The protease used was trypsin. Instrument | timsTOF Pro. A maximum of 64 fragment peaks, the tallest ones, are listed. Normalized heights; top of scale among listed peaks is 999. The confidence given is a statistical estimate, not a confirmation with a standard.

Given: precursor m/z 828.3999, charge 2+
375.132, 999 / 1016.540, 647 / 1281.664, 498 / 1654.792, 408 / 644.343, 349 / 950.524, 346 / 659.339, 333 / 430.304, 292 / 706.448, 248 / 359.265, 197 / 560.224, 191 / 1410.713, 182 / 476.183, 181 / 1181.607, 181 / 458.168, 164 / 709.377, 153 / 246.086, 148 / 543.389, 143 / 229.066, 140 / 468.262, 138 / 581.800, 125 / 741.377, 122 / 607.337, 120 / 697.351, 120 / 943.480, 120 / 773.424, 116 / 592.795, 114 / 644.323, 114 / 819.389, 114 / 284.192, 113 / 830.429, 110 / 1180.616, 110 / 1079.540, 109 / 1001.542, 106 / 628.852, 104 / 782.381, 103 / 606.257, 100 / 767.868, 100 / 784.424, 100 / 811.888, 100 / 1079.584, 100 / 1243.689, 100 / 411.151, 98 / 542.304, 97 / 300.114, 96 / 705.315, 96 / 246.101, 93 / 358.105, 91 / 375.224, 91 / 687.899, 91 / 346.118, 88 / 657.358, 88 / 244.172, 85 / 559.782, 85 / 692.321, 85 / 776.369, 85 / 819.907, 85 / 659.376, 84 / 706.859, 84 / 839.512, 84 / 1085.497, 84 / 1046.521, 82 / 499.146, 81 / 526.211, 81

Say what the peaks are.
359.265 y_3 +VIK
430.304 y_4 +A
543.389 y_5 +L
706.448 y_6 +Y
950.524 y_8 +DE
1180.616 y_10 +TE
1281.664 y_11 +T
1410.713 y_12 +E
246.086 b_2 +NM
375.132 b_3 +E
476.183 b_4 +T
581.800 y_10-H2O++
697.351 y_12-NH3++
229.066 b_2-NH3
358.105 b_3-NH3
458.168 b_4-H2O
819.389 prec-H2O++

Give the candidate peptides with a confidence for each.
NMETTEDEYLAVIK
Est. probability: 99%

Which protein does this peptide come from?
Octaprenyl diphosphate synthase (BruAb1_0424, Q57EW4), residues 169 to 182.

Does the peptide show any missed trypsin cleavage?
No.

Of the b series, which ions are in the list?
b2, b3 and b4.

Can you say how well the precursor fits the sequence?
Since the calculated m/z is 828.3953, the error works out to +5.6 ppm.